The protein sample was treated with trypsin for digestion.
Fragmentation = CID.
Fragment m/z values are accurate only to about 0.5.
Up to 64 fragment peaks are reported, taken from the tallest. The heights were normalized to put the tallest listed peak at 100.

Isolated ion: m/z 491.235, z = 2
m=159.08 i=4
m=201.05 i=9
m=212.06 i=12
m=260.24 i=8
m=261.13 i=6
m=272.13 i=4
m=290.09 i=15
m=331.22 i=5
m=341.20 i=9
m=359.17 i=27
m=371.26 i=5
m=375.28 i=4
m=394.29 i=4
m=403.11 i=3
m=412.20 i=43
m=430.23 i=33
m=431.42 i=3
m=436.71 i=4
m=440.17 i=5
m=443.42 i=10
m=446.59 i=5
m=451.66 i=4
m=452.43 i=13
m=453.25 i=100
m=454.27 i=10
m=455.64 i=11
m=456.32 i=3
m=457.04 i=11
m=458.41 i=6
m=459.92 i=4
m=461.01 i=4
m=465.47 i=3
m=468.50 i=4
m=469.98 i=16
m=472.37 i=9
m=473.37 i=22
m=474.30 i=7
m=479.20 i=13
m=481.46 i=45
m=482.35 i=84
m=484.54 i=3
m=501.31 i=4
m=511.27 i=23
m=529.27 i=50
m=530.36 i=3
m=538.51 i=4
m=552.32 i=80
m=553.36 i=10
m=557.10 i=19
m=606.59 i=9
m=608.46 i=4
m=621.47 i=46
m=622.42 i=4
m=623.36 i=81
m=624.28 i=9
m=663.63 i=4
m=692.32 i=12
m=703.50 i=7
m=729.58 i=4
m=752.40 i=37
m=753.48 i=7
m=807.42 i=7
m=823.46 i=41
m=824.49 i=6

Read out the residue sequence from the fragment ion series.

The precursor at m/z 491.235, charge 2+, has a neutral mass of 980.455 Da.

y-ion ladder, read starting at the C-terminus, from H2O plus a proton (19.018):
y2 290.09: +271.07 = a gap, perhaps D + R
y3 453.25: +163.16 = Y
y4 552.32: +99.07 = V
y5 623.36: +71.04 = A
y6 752.40: +129.04 = E
y7 823.46: +71.06 = A
Subtract the last y ion from the whole peptide (MH+): 158.00 = a gap, perhaps A + S, or G + T

b-ion series, N-terminus onward, starting at 1.007 (a proton):
b2 159.08: +158.07 = a gap, perhaps A + S, or G + T
b4 359.17: +200.09 = a gap, perhaps A + E, or C + P, or L/I + S, or T + V
b5 430.23: +71.06 = A
b6 529.27: +99.04 = V
b7 692.32: +163.05 = Y
b8 807.42: +115.10 = D
End of the b ladder to MH+ - H2O: 156.03 = R

Sequence with mass gaps: [158.07]AEAVYDR.

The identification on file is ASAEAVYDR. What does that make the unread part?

158.07 Da is AS, whose residues add up to 158.069.
The whole peptide comes to 980.456 Da, against 980.455 measured.

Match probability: 0.99
Fragment matches: 159.08 b2, 212.06 b3-18, 272.13 y2-18, 290.09 y2, 331.22 a4, 341.20 b4-18, 359.17 b4, 412.20 y7^2+ or b5-18, 430.23 b5, 431.42 b5 13C, 453.25 y3, 454.27 y3 13C, 482.35 prec-18^2+, 501.31 a6, 511.27 b6-18, 529.27 b6, 530.36 b6 13C, 552.32 y4, 553.36 y4 13C, 623.36 y5, 624.28 y5 13C, 692.32 b7, 752.40 y6, 753.48 y6 13C, 807.42 b8, 823.46 y7, 824.49 y7 13C